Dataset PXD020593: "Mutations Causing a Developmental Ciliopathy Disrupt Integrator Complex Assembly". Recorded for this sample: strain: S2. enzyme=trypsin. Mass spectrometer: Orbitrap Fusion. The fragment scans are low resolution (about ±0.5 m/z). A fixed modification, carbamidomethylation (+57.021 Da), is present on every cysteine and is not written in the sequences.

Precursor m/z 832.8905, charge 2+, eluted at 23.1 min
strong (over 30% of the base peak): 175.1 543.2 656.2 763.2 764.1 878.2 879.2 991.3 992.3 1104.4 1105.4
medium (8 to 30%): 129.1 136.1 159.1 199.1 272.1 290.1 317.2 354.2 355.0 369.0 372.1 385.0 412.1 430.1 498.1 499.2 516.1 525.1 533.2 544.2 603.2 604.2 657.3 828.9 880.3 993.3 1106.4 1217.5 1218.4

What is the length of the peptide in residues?
Residues: 15.

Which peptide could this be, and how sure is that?
GTGTMLLLDCGQQDR
ID confidence: 99%

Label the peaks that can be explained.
{"y8": 991.3, "y7": 878.2, "y9": 1104.4, "y8 M+1": 992.3, "y9 M+1": 1105.4, "y6": 763.2, "y7 M+1": 879.2, "b6-H2O": 543.2, "y6 M+1": 764.1, "y1": 175.1, "b7-H2O": 656.2, "b5-H2O": 430.1, "y5": 603.2, "y2-H2O": 272.1, "b2": 159.1, "y10": 1217.5, "y10 M+1": 1218.4, "b6-H2O M+1": 544.2, "a6": 533.2, "b4": 317.2, "y2": 290.1}

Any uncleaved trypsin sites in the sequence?
Missed cleavages: none.

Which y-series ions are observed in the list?
y1, y2, y5, y6, y7, y8, y9 and y10.

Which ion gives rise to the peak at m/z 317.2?
m/z 317.2 is assigned as b4, that is, the first 4 residues (GTGT), charge 1+.

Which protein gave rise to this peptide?
SD08104p (CG9302, Q960C0, Drosophila melanogaster), residues 72 to 86 (shared; other genes: 1).